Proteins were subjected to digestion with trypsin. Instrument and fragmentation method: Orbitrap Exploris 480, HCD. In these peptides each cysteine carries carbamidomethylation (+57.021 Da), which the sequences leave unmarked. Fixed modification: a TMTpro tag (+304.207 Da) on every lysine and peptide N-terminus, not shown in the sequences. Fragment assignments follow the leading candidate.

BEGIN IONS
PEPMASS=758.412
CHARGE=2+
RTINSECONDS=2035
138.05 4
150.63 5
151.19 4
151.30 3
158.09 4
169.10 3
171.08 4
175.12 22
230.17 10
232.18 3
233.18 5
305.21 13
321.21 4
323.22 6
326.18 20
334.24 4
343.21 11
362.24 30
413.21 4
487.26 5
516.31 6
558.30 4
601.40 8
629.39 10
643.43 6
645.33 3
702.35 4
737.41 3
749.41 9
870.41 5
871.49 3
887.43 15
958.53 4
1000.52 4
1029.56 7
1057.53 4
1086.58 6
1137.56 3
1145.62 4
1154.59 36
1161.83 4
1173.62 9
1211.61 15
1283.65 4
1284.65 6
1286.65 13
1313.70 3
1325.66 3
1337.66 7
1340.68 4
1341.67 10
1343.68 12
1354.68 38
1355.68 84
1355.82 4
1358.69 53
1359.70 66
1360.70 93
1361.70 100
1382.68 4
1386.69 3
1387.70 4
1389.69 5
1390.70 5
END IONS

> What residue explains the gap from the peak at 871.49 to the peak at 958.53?
The observed gap, 87.04, agrees with the residue mass of serine (S), 87.03.

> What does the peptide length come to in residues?
Peptide length = 14 residues.

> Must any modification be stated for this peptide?
Nope.

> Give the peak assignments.
175.12 → y1+ +R
343.21 → y3+ +PA
487.26 → y5+ +GS
558.30 → y6+ +A
645.33 → y7+ +S
702.35 → y8+ +G
887.43 → y10+ +QG
1000.52 → y11+ +L
1057.53 → y12+ +G
1154.59 → y13+ +P
362.24 → b1+ +G
516.31 → b3+ +PG
629.39 → b4+ +L
871.49 → b7+ +QGG
958.53 → b8+ +S
1029.56 → b9+ +A
1086.58 → b10+ +G
1173.62 → b11+ +S
158.09 → y1-NH3+
326.18 → y3-NH3+
413.21 → y4-NH3+
870.41 → y10-NH3+
1137.56 → y13-NH3+
334.24 → a1+
601.40 → a4+
1145.62 → a11+
749.41 → precursor-H2O++
305.21 → tag ion

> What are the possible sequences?
GPGLQGGSAGSPAR
Est. probability: 99%

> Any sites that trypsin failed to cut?
None.

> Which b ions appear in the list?
b1, b3, b4, b7, b8, b9, b10 and b11.

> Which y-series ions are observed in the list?
y1, y3, y5, y6, y7, y8, y10, y11, y12 and y13.

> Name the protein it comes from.
Filamin-A (FLNA, P21333), residues 1074 to 1087.